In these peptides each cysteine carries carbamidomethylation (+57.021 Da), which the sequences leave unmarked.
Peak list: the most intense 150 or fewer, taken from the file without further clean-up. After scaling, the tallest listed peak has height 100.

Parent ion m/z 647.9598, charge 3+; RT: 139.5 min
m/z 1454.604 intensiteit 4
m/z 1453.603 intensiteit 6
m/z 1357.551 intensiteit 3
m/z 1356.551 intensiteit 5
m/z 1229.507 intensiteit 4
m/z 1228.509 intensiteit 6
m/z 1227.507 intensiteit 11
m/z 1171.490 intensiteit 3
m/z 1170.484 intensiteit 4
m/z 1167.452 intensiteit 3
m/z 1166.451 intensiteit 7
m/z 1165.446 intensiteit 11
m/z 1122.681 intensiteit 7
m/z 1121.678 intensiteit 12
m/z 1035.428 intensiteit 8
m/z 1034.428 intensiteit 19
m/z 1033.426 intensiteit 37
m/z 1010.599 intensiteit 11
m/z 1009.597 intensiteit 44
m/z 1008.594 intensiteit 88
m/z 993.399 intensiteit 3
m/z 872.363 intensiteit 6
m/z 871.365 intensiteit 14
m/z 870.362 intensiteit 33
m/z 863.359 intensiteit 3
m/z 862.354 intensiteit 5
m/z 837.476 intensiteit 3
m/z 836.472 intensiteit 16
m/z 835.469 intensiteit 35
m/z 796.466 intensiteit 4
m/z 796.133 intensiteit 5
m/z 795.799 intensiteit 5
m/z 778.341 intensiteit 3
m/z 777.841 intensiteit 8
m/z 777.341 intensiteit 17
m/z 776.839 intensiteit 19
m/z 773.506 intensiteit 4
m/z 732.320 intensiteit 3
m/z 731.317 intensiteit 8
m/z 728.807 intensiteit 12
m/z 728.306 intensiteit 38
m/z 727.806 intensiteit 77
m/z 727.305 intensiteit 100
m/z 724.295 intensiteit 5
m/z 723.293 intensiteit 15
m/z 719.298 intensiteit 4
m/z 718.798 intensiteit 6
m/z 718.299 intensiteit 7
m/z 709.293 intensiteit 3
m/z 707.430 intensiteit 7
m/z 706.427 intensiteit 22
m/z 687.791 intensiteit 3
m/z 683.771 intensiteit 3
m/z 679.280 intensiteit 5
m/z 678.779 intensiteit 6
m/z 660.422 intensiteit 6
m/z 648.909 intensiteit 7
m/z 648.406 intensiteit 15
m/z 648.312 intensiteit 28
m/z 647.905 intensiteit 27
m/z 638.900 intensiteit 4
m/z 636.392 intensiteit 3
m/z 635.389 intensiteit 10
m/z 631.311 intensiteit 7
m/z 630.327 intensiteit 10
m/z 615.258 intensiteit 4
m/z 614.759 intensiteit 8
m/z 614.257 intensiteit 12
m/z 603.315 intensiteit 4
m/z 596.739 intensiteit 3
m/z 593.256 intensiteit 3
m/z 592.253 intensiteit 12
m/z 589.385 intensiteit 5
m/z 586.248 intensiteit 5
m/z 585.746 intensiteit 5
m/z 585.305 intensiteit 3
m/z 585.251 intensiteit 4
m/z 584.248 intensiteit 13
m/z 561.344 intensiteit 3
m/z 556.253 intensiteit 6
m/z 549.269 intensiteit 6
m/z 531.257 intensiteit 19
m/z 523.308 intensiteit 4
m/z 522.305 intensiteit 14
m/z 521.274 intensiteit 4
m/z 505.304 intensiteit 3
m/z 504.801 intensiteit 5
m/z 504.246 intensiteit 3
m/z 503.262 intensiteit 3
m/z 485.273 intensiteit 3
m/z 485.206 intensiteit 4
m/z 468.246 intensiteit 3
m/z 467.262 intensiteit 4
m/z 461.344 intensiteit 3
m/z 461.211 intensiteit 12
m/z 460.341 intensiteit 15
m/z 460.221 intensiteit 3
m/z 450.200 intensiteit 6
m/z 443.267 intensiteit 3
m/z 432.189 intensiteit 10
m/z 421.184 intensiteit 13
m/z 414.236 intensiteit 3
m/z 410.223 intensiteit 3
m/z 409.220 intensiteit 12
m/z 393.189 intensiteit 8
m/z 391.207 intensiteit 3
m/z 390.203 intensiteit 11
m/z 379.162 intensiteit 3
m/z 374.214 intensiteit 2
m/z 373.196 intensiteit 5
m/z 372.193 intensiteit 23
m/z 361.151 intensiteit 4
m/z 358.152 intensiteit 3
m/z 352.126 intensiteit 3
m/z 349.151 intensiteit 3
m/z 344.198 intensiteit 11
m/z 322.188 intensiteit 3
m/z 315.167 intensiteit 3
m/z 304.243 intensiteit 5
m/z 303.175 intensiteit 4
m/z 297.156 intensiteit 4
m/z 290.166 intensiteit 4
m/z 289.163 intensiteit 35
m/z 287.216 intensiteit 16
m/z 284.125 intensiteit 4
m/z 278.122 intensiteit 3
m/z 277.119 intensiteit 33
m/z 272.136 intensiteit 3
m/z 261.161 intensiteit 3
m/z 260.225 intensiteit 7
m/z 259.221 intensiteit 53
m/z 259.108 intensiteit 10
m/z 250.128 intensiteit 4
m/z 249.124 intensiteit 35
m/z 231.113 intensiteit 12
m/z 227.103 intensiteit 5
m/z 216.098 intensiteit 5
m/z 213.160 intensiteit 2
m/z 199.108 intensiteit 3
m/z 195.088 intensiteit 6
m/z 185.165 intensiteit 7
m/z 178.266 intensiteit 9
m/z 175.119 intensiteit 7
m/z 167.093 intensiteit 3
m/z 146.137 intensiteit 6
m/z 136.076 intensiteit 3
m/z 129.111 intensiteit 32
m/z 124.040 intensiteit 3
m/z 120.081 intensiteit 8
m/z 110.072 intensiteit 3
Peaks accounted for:
mz,ion
727.31,y12²⁺
727.81,y12²⁺ 13C
728.31,y12²⁺ 13C2
1033.43,y8
289.16,y2
249.12,a2
870.36,y7
277.12,b2
372.19,b3-H2O
776.84,y13²⁺
1034.43,y8 13C
777.34,y13²⁺ 13C
723.29,y6
871.37,y7 13C
421.18,int PEGH
584.25,int PEGHY
592.25,y5
614.26,y10²⁺
728.81,y12²⁺ 13C3
461.21,y4
390.20,b3
1227.51,y10
259.11,b2-H2O
777.84,y13²⁺ 13C2
120.08,imm(F)
614.76,y10²⁺ 13C
1035.43,y8 13C2
731.32,int PEGHYF
175.12,y1
185.17,int IV-CO
718.30,y12-H2O²⁺
195.09,int GH
718.80,y12-H2O²⁺ 13C
678.78,y11²⁺
872.36,y7 13C2
1228.51,y10 13C
1453.60,y12
585.75,y9²⁺
724.30,y6 13C
679.28,y11²⁺ 13C
227.10,int PE
586.25,y9²⁺ 13C
1356.55,y11
373.20,b3-H2O 13C
719.30,y12-H2O²⁺ 13C2
1170.48,y9
250.13,a2 13C
1454.60,y12 13C
585.25,int PEGHY 13C
290.17,y2 13C
615.26,y10²⁺ 13C2
284.13,int PEG
1229.51,y10 13C2
1357.55,y11 13C
278.12,b2 13C
199.11,int PE-CO
358.15,int GHY
136.08,imm(Y)
110.07,imm(H)
272.14,y2-NH3
167.09,int GH-CO
1171.49,y9 13C
778.34,y13²⁺ 13C3
732.32,int PEGHYF 13C
593.26,y5 13C
391.21,b3 13C
261.16,int FI
213.16,int IV
Potential peptides: {"EFIVPEGHYFMMGDNR": "99%"}
Formula: C87H124N22O25S2
Error: +1.4 ppm
Matched intensity: 51%
Taxon: Rhizobium etli
Order taken from the database: E1-F2, G13-D14

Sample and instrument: The sample under study is from Rhizobium etli CFN 42. The sample: strain: CFN42; material: free-living cells; setting: free-living culture; time: 6 h growth; medium: minimal medium with ammonium chloride and succinate. enzyme=trypsin. Note that the data were acquired on LTQ with HCD fragmentation.